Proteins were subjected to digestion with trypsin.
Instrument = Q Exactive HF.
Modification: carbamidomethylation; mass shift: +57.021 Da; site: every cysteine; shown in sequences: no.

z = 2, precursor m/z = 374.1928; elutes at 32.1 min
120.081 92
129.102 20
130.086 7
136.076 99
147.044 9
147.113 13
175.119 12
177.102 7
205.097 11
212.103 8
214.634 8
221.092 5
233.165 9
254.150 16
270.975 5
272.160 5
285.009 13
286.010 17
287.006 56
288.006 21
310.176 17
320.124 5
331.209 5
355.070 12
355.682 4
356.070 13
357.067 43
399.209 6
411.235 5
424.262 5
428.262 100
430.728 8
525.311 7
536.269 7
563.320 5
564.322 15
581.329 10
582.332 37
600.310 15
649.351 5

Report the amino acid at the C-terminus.
R = arginine.

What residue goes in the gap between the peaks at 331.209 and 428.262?
Here the gap is 97.053, a match for proline (P) with its residue mass of 97.053.

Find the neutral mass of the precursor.
By the relation M = (m/z − 1.00728) × 2, M is 746.371 Da.

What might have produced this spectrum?
FGDPGVR
Reliability: 0.98

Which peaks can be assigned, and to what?
120.081 is imm. F; 175.119 is y1; 177.102 is a2; 205.097 is b2; 214.634 is y4²⁺; 254.150 is int PGV; 320.124 is b3; 331.209 is y3; 411.235 is y4-NH3; 428.262 is y4; 600.310 is y6

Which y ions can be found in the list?
y1, y3, y4 and y6.